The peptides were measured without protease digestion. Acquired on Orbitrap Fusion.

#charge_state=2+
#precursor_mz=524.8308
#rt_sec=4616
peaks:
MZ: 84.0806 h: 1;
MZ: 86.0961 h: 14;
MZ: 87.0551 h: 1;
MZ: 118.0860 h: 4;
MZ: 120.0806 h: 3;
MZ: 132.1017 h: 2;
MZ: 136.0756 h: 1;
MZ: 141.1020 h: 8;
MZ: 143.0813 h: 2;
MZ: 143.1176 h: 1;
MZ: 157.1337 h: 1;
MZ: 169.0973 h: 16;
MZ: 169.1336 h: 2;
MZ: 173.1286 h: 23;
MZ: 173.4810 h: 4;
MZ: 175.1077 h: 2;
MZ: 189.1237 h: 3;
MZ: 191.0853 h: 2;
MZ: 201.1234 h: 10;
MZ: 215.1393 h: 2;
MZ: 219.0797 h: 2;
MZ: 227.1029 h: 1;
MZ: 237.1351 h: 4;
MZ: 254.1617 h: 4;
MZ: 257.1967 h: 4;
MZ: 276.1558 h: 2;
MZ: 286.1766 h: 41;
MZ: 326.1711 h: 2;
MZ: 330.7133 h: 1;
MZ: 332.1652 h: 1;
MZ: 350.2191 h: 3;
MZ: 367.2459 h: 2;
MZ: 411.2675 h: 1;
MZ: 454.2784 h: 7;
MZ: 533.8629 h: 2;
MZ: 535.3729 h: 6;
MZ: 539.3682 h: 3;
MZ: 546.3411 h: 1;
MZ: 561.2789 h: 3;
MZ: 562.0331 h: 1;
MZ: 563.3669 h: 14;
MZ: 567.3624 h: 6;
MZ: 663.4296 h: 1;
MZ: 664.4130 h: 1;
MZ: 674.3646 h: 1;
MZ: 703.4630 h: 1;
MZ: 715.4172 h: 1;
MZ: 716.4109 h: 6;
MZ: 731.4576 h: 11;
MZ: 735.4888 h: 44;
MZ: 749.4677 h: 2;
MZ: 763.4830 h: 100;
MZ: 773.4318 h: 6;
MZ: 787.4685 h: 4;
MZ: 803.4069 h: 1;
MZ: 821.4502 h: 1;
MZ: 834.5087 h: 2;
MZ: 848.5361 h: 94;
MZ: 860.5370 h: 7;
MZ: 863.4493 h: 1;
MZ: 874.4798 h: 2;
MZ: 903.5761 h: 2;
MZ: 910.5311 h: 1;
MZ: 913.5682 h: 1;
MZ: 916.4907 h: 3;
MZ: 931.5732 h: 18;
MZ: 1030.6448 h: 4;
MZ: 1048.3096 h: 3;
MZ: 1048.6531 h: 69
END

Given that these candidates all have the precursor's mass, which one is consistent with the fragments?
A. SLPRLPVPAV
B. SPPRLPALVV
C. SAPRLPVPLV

(A)
The counts of b and y ions that match are 11 for A, 2 for B and 2 for C.

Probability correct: 99%
Assigned peaks:
m/z 118.0860: y1
m/z 189.1237: y2
m/z 286.1766: y3
m/z 848.5361: y8
m/z 201.1234: b2
m/z 454.2784: b4
m/z 567.3624: b5
m/z 664.4130: b6
m/z 763.4830: b7
m/z 860.5370: b8
m/z 931.5732: b9
m/z 913.5682: b9-H2O
m/z 173.1286: a2
m/z 539.3682: a5
m/z 735.4888: a7
m/z 903.5761: a9
m/z 1048.6531: prec
m/z 141.1020: int PA-CO
m/z 169.0973: int PA
m/z 254.1617: int PR
m/z 367.2459: int LPR
m/z 563.3669: int PRLPV
m/z 86.0961: immonium L/I